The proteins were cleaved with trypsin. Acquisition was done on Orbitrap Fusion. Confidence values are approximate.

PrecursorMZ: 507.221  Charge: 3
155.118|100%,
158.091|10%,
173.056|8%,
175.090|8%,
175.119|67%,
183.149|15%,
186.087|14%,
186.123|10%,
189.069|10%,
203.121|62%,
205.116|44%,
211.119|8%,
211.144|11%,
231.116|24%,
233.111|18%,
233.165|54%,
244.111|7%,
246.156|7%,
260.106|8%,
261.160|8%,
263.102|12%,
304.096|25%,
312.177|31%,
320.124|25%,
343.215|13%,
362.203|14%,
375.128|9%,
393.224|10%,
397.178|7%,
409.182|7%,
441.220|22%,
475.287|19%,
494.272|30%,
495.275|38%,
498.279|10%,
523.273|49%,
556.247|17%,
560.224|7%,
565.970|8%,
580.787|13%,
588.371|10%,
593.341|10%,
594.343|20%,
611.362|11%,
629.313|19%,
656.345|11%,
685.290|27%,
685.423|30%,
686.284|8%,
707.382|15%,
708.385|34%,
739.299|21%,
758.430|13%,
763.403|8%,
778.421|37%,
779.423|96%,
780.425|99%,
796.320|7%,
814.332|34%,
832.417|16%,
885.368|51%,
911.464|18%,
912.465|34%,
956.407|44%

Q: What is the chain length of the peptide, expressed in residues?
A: A total of 13 residues.

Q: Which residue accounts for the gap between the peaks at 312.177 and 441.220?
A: A gap of 129.043 fits glutamate (E), residue mass 129.043.

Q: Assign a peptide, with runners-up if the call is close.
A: LFDGMAAEEDEHR, 99%

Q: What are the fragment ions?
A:
175.12,y1
233.17,a2
885.37,y7
956.41,y8
814.33,y6
312.18,y2
685.29,y5
304.10,int(DGM)
320.12,int(FDG)
441.22,y3
556.25,y4
158.09,y1-NH3
261.16,b2
260.11,int(GMA)
796.32,y6-H2O

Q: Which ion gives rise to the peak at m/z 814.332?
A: Peak m/z 814.332 -> y6: the last 6 residues (EEDEHR), charge 1+.

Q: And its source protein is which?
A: Rubrerythrin diiron-binding domain-containing protein (SPO3842, Q5LLS9, Ruegeria pomeroyi), residues 50 to 62.